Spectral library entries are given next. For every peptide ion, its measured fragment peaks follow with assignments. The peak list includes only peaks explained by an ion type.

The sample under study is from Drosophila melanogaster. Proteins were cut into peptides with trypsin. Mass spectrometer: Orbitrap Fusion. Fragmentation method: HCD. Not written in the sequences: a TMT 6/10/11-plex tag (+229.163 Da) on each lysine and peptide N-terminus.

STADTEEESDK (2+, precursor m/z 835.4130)
230.170	100	cleaved tag
289.207	11	a1
317.202	25	b1
376.275	79	y1
390.255	7	a2
400.239	3	b2-18
418.249	17	b2
461.292	6	a3
489.287	11	b3
491.302	9	y2
578.334	22	y3
604.314	64	b4
677.367	2	a5
705.362	10	b5
707.377	14	y4
826.407	12	prec-18^2+
935.451	6	a7
963.447	19	b7
965.462	8	y6
1064.493	5	a8
1066.509	28	y7
1092.487	14	b8
1179.520	5	b9
1181.536	10	y8
1252.573	7	y9
1276.535	4	b10-18
1294.547	22	b10
1353.624	6	y10
Certainty: secure

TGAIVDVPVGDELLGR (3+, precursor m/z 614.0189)
158.093	1	y1-17
169.134	21	internal VP-28
175.119	4	y1
187.108	3	internal VD-28
197.129	6	internal VP
215.103	8	internal VD
215.113	2	y2-17
230.171	3	cleaved tag
232.141	4	y2
243.134	1	internal EL
254.150	2	internal PVG
302.099	4	internal GDE
328.188	2	internal IVD
328.199	2	y3-17
331.218	4	b1
345.225	3	y3
369.177	5	internal PVGD
388.240	3	b2
415.183	3	internal GDEL
431.282	5	a3
458.310	7	y4
459.277	34	b3
478.265	6	y9^2+
498.221	3	internal PVGDE
544.367	8	a4
569.342	2	y5-18
572.362	51	b4
587.353	20	y5
611.305	3	internal PVGDEL
643.436	1	a5
671.431	10	b5
702.380	5	y6
759.402	43	y7
768.448	1	b6-18
786.458	100	b6
857.532	3	a7
858.471	21	y8
885.527	10	b7
937.514	2	y9-18
938.501	2	y9-17
955.524	47	y9
1054.593	1	y10
1169.620	1	y11
Certainty: secure

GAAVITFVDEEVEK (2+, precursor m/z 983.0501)
120.081	9	Imm-F
230.170	100	cleaved tag
245.077	4	internal DE
249.123	4	internal TF
259.196	4	a1
287.191	16	b1
330.233	19	a2
358.228	40	b2
374.119	4	internal DEE
376.275	56	y1
401.270	17	a3
429.265	91	b3
487.307	3	y2-18
500.339	25	a4
505.318	34	y2
528.334	100	b4
604.386	24	y3
613.423	7	a5
641.418	51	b5
714.471	3	a6
715.418	3	y4-18
724.455	13	b6-18
733.429	13	y4
742.466	34	b6
844.461	6	y5-18
861.539	6	a7
862.472	27	y5
871.523	12	b7-18
889.533	14	b7
977.498	20	y6
988.602	11	b8
1076.567	13	y7
1103.629	17	b9
1223.634	10	y8
1224.638	11	y8 isotope
1232.671	6	b10
1324.684	18	y9
1325.685	19	y9 isotope
1361.713	8	b11
1362.716	11	b11 isotope
1437.766	9	y10
1438.771	12	y10 isotope
1460.785	3	b12
1461.788	4	b12 isotope
1536.838	3	y11
1537.836	4	y11 isotope
Certainty: secure

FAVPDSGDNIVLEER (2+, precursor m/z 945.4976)
120.081	3	Imm-F
158.092	5	y1-17
175.119	24	y1
185.092	2	internal PD-28
213.087	2	internal PD
230.170	73	cleaved tag
287.135	3	y2-17
304.161	24	y2
327.203	3	internal NIV
349.243	17	a1
377.238	45	b1
420.281	20	a2
433.204	4	y3
448.275	100	b2
472.167	7	internal PDSGD
519.349	21	a3
546.288	7	y4
547.344	66	b3
586.210	9	internal PDSGDN
645.357	6	y5
758.441	4	y6
759.422	12	b5
846.455	2	b6
855.456	4	y7-17
872.483	41	y7
1018.504	9	b8
1044.532	3	y9
1131.563	45	y10
1229.562	2	y11-17
1245.630	4	b10
1246.580	4	y11
1325.631	2	y12-18
1326.623	3	y12-17
1343.643	56	y12
1442.711	7	y13
1513.749	9	y14
Certainty: secure

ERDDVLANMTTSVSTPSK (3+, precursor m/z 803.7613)
230.170	31	cleaved tag
280.684	9	y3^2+
315.674	4	b3^2+
331.218	4	a1
373.188	21	b4^2+
376.276	27	y1
422.721	5	b5^2+
463.308	18	y2
479.264	9	b6^2+
514.782	11	b7^2+
560.361	100	y3
571.804	48	b8^2+
630.341	5	b3
637.325	14	b9^2+
637.826	16	b9^2+ isotope
661.409	22	y4
678.843	14	b10-18^2+
687.848	11	b10^2+
688.350	15	b10^2+ isotope
728.341	5	b4-17
729.370	8	b11-18^2+
729.868	10	b11-18^2+ isotope
738.372	5	b11^2+
738.874	6	b11^2+ isotope
745.369	14	b4
748.441	47	y5
772.883	14	b12-18^2+
773.385	19	b12-18^2+ isotope
781.889	4	b12^2+
782.390	7	b12^2+ isotope
827.411	7	b5-17
844.437	6	b5
847.510	11	y6
934.542	10	y7
940.494	4	b6-17
957.522	7	b6
1000.564	5	a7
1028.558	8	b7
1035.589	8	y8
1136.636	4	y9
1142.601	15	b8
Certainty: secure